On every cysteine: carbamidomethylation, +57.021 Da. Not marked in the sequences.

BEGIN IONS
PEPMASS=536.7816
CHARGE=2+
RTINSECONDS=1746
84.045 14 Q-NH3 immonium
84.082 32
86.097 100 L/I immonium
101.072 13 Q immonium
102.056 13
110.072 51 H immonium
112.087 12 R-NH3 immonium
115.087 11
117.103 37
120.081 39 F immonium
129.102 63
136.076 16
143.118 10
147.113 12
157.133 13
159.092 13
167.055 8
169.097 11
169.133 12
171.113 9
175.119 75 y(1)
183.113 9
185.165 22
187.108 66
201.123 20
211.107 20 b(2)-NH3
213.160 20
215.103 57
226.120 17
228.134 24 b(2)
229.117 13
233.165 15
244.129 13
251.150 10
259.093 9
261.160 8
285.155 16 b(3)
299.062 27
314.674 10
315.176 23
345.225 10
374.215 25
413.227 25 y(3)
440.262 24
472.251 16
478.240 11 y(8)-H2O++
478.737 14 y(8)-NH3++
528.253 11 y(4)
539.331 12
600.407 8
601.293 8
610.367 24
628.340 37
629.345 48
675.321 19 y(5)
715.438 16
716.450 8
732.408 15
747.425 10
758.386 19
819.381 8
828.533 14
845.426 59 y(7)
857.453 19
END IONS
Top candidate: VQGLFDTHR
Est. probability: 99%
Modified residues: none; Chemical formula: C47H73N15O14; Calculated monoisotopic mass: 1071.5461 Da; Share of listed intensity explained: 35%; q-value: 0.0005; Source protein: Ribonuclease D (MXAN_5981, Q1CZQ7); Position in protein: 102-110; Measured neutral mass: 1071.549 Da

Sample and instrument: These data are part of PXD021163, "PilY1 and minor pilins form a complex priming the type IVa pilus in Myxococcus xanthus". The sample derives from Myxococcus xanthus DK 1622. Recorded for this sample: strain: DK1622 derivative. Protein digestion was performed with trypsin. Data acquired on Q Exactive.